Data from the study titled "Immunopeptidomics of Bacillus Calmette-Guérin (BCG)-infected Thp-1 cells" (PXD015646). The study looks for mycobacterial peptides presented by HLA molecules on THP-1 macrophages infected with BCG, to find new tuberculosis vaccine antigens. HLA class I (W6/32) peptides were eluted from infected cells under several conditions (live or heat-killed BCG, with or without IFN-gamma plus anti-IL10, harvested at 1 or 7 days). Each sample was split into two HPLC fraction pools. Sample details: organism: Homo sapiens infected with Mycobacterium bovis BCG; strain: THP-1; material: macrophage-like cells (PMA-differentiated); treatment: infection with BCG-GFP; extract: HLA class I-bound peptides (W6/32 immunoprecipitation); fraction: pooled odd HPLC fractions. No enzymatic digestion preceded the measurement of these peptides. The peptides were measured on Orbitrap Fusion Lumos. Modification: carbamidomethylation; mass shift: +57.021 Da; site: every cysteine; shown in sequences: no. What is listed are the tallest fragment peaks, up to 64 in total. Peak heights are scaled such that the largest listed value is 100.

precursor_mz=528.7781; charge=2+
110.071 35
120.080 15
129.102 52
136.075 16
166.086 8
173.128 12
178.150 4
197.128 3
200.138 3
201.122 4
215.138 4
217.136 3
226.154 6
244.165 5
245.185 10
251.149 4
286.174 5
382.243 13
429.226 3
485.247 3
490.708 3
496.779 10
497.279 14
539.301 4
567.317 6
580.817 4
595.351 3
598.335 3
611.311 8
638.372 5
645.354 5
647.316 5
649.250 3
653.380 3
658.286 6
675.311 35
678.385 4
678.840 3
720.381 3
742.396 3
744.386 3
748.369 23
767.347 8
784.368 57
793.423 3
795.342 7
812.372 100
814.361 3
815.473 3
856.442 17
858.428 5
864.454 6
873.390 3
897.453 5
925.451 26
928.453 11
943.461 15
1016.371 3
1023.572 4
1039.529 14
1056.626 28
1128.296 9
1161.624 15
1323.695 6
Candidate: KADM[+15.9949]NVHLL
Confidence: 0.99
Matched intensity: 52%; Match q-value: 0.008; Observed mass: 1055.542 Da; Order not shown by the fragments: N5-V6
Peak identities: imm. H at 110.071; b2 at 200.138; y2 at 245.185; y3 at 382.243; prec-CH4SO²⁺ at 496.779; y5 at 595.351; b6-CH4SO at 611.311; a6 at 647.316; b6-NH3 at 658.286; b6 at 675.311; y6 at 742.396; b7-CH4SO at 748.369; a7 at 784.368; y7-CH4SO at 793.423; b7-NH3 at 795.342; b7 at 812.372; y8-CH4SO at 864.454; a8 at 897.453; b8 at 925.451; y8 at 928.453